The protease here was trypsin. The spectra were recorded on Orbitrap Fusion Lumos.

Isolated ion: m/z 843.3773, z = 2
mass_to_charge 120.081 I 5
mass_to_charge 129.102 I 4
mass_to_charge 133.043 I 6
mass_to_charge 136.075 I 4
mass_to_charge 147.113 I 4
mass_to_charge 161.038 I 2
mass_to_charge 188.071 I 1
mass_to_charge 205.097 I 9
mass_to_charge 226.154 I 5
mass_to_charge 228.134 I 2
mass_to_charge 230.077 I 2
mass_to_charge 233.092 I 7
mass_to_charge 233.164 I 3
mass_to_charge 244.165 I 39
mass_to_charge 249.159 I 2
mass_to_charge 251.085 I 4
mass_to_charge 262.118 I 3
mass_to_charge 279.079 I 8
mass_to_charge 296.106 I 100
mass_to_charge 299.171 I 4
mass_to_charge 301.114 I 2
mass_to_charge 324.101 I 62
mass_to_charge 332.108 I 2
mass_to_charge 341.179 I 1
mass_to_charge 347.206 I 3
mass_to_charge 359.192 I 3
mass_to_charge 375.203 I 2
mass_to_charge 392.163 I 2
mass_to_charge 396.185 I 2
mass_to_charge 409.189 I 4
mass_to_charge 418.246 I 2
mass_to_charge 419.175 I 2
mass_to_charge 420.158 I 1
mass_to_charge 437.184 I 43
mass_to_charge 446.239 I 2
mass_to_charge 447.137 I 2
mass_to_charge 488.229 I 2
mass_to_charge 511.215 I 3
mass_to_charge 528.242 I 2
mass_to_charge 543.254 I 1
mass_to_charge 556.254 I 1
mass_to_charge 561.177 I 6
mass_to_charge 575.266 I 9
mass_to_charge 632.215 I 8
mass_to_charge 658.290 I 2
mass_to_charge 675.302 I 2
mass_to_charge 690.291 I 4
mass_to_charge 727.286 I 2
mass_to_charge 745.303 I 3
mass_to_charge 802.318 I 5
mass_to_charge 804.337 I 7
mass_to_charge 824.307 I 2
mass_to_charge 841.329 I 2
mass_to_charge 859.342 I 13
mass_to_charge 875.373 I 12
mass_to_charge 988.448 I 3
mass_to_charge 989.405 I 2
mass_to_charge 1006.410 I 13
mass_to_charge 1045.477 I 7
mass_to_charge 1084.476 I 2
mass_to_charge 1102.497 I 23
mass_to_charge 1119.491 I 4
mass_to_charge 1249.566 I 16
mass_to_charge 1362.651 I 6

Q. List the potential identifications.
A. C[+57.0215]YLFGGLANDSEDPK
Confidence: firm, 99%
Other contenders: -

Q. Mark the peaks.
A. 120.081 = F immonium | 129.102 = y_1-H2O+ | 133.043 = a_1+ | 136.075 = Y immonium | 147.113 = y_1+ | 205.097 = internal FG | 226.154 = y_2-H2O+ | 228.134 = internal GGL | 230.077 = internal ND | 244.165 = y_2+ | 262.118 = internal FGG | 296.106 = a_2+ | 299.171 = internal LAN | 301.114 = internal AND | 324.101 = b_2+ | 332.108 = internal DSE | 341.179 = y_3-H2O+ | 359.192 = y_3+ | 375.203 = internal LFGG | 409.189 = a_3+ | 419.175 = b_3-H2O+ | 437.184 = b_3+ | 447.137 = internal DSED | 575.266 = y_5+ | 690.291 = y_6+ | 804.337 = y_7+ | 875.373 = y_8+ | 988.448 = y_9+ | 1045.477 = y_10+ | 1102.497 = y_11+ | 1249.566 = y_12+ | 1362.651 = y_13+

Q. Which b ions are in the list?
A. b2 and b3.

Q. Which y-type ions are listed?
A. y1, y2, y3, y5, y6, y7, y8, y9, y10, y11, y12 and y13.